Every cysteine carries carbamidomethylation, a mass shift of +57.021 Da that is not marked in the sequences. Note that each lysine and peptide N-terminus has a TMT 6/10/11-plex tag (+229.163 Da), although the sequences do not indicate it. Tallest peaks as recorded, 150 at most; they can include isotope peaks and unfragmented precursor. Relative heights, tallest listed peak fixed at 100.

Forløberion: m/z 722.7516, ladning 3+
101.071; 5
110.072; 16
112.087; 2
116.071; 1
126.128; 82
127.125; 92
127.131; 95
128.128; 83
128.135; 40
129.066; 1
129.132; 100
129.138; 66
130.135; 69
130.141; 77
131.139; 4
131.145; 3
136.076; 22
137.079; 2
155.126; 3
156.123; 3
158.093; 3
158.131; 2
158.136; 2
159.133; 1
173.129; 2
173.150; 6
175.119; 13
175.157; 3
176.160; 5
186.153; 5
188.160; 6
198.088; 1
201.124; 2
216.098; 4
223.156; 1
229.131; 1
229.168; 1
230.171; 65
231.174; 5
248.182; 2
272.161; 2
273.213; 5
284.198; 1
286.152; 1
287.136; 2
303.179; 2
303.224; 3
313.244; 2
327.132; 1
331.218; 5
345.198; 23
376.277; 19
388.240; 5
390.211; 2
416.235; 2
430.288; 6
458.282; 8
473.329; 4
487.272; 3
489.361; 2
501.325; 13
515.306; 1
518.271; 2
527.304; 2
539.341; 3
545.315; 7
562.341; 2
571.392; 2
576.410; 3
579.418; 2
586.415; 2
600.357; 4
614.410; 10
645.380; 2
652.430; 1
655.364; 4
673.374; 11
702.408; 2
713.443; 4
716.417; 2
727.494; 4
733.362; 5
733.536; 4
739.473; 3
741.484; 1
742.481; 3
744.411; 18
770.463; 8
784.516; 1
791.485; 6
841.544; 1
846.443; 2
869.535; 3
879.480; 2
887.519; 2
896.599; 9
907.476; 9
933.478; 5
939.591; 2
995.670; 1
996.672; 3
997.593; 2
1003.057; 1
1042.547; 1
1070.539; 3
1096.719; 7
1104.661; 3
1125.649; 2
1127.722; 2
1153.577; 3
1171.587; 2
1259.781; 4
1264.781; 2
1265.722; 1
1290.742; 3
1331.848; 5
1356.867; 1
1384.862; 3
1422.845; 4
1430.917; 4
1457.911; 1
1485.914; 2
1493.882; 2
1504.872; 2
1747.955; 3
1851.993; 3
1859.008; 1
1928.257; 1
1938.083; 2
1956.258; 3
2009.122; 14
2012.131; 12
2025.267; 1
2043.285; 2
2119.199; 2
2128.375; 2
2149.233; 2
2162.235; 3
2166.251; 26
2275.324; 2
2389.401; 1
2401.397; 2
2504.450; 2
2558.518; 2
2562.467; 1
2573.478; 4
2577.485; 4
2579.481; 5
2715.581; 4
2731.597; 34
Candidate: DISQAYYTVYKK, probability 99%
Mods: only the fixed ones; Calculated monoisotopic mass: 2165.2341 Da; Backbone bonds with an ion: 11 of 11; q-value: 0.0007; Protein: Annexin A3 (ANXA3, P12429); Organism: Homo sapiens; Order not fixed by the main ion series: none
Peaks accounted for: imm(Q) (101.07); reporter (126.13); reporter (127.13); reporter (127.13); reporter (128.13); reporter (128.14); reporter (129.13); reporter (129.14); reporter (130.14); reporter (130.14); reporter (131.14); reporter (131.15); imm(Y) (136.08); imm(Y)+i (137.08); intact tag (230.17); intact tag+i (231.17); internal-SQA (287.14); b1 (345.20); y1 (376.28); a2 (430.29); b2 (458.28); b3-H2O (527.30); b3 (545.32); a4 (645.38); b4-H2O (655.36); b4 (673.37); a5 (716.42); y2 (733.54); b5 (744.41); a6 (879.48); y3 (896.60); b6 (907.48); y4 (995.67); a7 (1042.55); b7 (1070.54); y5 (1096.72); b8-H2O (1153.58); b8 (1171.59); y6 (1259.78); y7 (1422.85); y8 (1493.88); precursor (2166.25)

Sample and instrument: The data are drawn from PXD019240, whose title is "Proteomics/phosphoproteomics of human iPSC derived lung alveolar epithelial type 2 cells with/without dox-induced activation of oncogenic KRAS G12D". Organism(s): Homo sapiens. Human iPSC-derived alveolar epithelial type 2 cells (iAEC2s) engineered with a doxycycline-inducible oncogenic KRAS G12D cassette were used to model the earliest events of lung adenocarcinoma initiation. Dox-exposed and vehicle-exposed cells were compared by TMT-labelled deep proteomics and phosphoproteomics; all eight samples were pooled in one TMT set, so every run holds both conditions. Recorded for this sample: strain: iPSC line with NKX2-1 GFP and SFTPC tdTomato reporters; material: iPSC-derived alveolar epithelial type 2 cells; genotype: doxycycline-inducible KRAS G12D in AAVS1; extract: whole proteome; tmt mix: doxycycline vs vehicle. The digest was prepared with trypsin. Tandem mass spectra were obtained on Q Exactive HF-X. Charge deconvolution was applied to those fragments whose charge was readable.